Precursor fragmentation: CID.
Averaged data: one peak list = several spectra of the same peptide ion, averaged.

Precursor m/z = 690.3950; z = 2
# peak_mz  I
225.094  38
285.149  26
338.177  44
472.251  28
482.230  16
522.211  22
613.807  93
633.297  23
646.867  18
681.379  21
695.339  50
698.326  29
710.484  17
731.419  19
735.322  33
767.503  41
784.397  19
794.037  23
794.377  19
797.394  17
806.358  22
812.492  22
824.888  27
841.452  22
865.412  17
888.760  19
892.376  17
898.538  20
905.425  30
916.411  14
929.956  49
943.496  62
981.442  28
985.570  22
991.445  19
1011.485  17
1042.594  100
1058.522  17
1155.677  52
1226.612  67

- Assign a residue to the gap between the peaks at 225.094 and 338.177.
  The gap amounts to 113.083; the matching residue is leucine or isoleucine (L/I) at residue mass 113.084.

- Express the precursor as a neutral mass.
  1378.775 Da, i.e. (m/z − 1.00728) × 2.

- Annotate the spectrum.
  710.484	y6
767.503	y7
898.538	y8
985.570	y9
1042.594	y10
1155.677	y11
646.867	y12^2
225.094	b2
338.177	b3
482.230	b5
681.379	parent-H2O^2

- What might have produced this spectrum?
  SHIGSMGPIVIIR
Estimated probability: 0.99

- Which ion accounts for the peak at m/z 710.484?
  Identity of m/z 710.484: y6 - the last 6 residues (PIVIIR), charge 1+.

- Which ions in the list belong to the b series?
  b2, b3 and b5.